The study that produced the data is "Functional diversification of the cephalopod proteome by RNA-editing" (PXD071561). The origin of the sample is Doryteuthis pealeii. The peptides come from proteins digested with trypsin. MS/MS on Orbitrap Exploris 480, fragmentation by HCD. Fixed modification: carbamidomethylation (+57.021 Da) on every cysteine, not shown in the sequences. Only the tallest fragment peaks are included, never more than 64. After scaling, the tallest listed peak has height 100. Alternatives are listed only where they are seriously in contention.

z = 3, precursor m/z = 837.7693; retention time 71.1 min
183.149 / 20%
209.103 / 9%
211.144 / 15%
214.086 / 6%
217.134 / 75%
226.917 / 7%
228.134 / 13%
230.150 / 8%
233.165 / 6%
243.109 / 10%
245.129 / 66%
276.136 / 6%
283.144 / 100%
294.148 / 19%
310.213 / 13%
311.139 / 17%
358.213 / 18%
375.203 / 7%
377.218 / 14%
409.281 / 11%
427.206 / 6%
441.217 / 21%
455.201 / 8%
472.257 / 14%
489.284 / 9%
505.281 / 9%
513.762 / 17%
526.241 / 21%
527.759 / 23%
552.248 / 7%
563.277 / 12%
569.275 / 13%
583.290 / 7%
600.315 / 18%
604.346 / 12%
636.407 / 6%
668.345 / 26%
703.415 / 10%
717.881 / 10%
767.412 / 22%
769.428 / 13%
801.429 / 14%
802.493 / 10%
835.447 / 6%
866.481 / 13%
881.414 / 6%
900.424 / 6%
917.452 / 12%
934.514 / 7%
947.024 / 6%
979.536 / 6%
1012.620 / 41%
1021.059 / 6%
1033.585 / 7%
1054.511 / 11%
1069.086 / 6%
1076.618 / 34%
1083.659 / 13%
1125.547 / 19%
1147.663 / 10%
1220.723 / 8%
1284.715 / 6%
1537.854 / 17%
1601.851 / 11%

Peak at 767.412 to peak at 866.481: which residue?
Between the peaks lies a gap of 99.069, matching valine (V), for which the residue mass is 99.068.

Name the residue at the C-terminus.
Lysine, symbol K.

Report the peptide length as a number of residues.
Residues: 21.

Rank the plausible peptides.
- YFPFLNQPGYHAPIVVVQFM(+15.99)K - near certain, 99%

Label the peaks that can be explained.
230.15 (y2-CH4SO); 276.14 (y2-H2O); 283.14 (a2); 294.15 (y2); 310.21 (internal PIV); 311.14 (b2); 358.21 (internal PFL); 375.20 (internal FLN); 377.22 (y3-CH4SO); 409.28 (internal PIVV); 441.22 (y3); 455.20 (internal PGYH); 472.26 (internal PFLN); 505.28 (y4-CH4SO); 526.24 (internal PGYHA); 552.25 (y4-NH3); 569.28 (y4); 600.32 (internal PFLNQ); 604.35 (y5-CH4SO); 636.41 (internal PIVVVQ); 668.35 (b5); 703.42 (y6-CH4SO); 767.41 (y6); 769.43 (y14-CH4SO 2+); 801.43 (y14 2+); 866.48 (y7); 1012.62 (y9-CH4SO); 1076.62 (y9); 1083.66 (y10-CH4SO); 1147.66 (y10); 1220.72 (y11-CH4SO); 1284.72 (y11); 1537.85 (y14-CH4SO); 1601.85 (y14)

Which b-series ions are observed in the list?
b2 and b5.